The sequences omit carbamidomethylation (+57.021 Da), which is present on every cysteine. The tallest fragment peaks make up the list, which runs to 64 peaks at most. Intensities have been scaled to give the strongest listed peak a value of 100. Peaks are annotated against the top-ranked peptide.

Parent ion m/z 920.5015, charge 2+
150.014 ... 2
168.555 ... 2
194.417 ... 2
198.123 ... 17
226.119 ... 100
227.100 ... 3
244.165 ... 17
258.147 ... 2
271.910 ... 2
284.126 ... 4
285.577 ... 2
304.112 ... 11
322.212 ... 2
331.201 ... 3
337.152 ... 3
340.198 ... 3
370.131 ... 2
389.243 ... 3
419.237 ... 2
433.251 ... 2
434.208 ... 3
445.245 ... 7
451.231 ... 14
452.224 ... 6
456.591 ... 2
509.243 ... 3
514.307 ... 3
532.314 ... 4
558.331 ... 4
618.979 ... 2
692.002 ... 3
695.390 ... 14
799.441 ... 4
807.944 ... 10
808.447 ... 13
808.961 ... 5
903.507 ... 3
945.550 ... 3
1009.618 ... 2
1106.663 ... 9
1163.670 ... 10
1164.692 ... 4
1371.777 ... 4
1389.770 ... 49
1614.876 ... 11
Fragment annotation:
  244.165 y2 +PK
  331.201 y3 +S
  445.245 y5 +GG
  558.331 y6 +L
  1009.618 y10
  1106.663 y11 +P
  1163.670 y12 +G
  1389.770 y14 +PE
  695.390 y14^2
  1614.876 y16 +PQ
  807.944 y16^2
  226.119 b2 +PQ
  451.231 b4 +PQ
  1371.777 y14-H2O
  799.441 y16-NH3^2
  434.208 b4-NH3
  198.123 a2
  227.100 PE internal
  284.126 PEG internal
  808.447 y16^2 M+1
Sequences that fit:
* PQPQPEGPPQLLLGGSPK - 99%
Chemical formula: C83H134N22O25
Calculated monoisotopic mass: 1838.9890 Da
Error: -0.3 ppm
Matched intensity: 79%
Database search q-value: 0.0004

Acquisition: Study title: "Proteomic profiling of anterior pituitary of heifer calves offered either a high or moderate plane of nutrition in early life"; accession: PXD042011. The sample was taken from Bos taurus. The sample: material: anterior pituitary; treatment: high plane of nutrition; time: 21 weeks of age. Digested with trypsin. Spectra were acquired by HCD fragmentation; the instrument was Q Exactive HF.